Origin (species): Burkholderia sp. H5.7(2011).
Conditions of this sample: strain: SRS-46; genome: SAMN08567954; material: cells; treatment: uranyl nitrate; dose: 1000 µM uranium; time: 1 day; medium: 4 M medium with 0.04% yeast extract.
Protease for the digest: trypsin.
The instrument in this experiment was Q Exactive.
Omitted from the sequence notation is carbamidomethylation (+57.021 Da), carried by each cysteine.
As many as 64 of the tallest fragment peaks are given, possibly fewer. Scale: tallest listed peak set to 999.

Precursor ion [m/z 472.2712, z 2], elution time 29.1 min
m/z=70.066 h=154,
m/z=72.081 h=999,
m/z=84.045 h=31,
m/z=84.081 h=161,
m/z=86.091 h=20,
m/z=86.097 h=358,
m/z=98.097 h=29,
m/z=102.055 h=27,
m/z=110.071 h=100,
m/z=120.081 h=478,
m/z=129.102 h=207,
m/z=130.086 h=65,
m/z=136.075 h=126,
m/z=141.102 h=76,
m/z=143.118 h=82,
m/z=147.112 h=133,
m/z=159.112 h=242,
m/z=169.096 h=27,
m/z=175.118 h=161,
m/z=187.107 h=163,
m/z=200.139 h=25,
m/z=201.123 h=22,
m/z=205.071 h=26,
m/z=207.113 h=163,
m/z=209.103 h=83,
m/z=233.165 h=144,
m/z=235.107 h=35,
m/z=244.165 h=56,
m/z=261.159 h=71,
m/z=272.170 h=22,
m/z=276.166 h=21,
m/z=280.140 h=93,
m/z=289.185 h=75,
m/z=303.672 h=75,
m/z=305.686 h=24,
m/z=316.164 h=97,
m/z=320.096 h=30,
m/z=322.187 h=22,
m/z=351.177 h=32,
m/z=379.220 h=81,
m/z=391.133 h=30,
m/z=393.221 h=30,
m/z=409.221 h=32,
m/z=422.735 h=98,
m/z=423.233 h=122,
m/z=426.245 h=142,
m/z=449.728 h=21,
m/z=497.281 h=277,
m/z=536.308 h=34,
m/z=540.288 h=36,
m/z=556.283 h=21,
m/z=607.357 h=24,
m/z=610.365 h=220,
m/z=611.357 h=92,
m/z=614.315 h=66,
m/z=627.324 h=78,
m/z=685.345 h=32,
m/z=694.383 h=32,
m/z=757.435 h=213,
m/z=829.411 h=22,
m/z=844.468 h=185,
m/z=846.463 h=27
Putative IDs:
- VSFLAHAAK (prob. 0.99)
PTMs: none | Elemental formula: C44H70N12O11 | Mass error: -0.9 ppm | Matched intensity: 76% | Bonds covered: 7 of 8 | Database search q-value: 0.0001 | Neutral mass: 942.528 Da
Fragment assignments:
m/z=70.066 h=154 label=?,
m/z=72.081 h=999 label=V immonium,
m/z=84.045 h=31 label=?,
m/z=84.081 h=161 label=K-NH3 immonium,
m/z=86.091 h=20 label=?,
m/z=86.097 h=358 label=L/I immonium,
m/z=98.097 h=29 label=?,
m/z=102.055 h=27 label=?,
m/z=110.071 h=100 label=H immonium,
m/z=120.081 h=478 label=F immonium,
m/z=129.102 h=207 label=y1-H2O,
m/z=130.086 h=65 label=y1-NH3,
m/z=136.075 h=126 label=?,
m/z=141.102 h=76 label=?,
m/z=143.118 h=82 label=?,
m/z=147.112 h=133 label=y1,
m/z=159.112 h=242 label=a2,
m/z=169.096 h=27 label=b2-H2O,
m/z=175.118 h=161 label=?,
m/z=187.107 h=163 label=b2,
m/z=200.139 h=25 label=y2-H2O,
m/z=201.123 h=22 label=y2-NH3,
m/z=205.071 h=26 label=?,
m/z=207.113 h=163 label=int(SF-CO),
m/z=209.103 h=83 label=int(AH),
m/z=233.165 h=144 label=int(FL-CO),
m/z=235.107 h=35 label=int(SF),
m/z=244.165 h=56 label=?,
m/z=261.159 h=71 label=int(FL),
m/z=272.170 h=22 label=?,
m/z=276.166 h=21 label=?,
m/z=280.140 h=93 label=int(AHA),
m/z=289.185 h=75 label=y3,
m/z=303.672 h=75 label=?,
m/z=305.686 h=24 label=y6(2+),
m/z=316.164 h=97 label=b3-H2O,
m/z=320.096 h=30 label=?,
m/z=322.187 h=22 label=int(LAH),
m/z=351.177 h=32 label=int(AHAA),
m/z=379.220 h=81 label=y7(2+),
m/z=391.133 h=30 label=?,
m/z=393.221 h=30 label=int(LAHA),
m/z=409.221 h=32 label=y4-NH3,
m/z=422.735 h=98 label=y8(2+),
m/z=423.233 h=122 label=?,
m/z=426.245 h=142 label=y4,
m/z=449.728 h=21 label=?,
m/z=497.281 h=277 label=y5,
m/z=536.308 h=34 label=?,
m/z=540.288 h=36 label=?,
m/z=556.283 h=21 label=?,
m/z=607.357 h=24 label=?,
m/z=610.365 h=220 label=y6,
m/z=611.357 h=92 label=?,
m/z=614.315 h=66 label=?,
m/z=627.324 h=78 label=?,
m/z=685.345 h=32 label=?,
m/z=694.383 h=32 label=?,
m/z=757.435 h=213 label=y7,
m/z=829.411 h=22 label=?,
m/z=844.468 h=185 label=y8,
m/z=846.463 h=27 label=?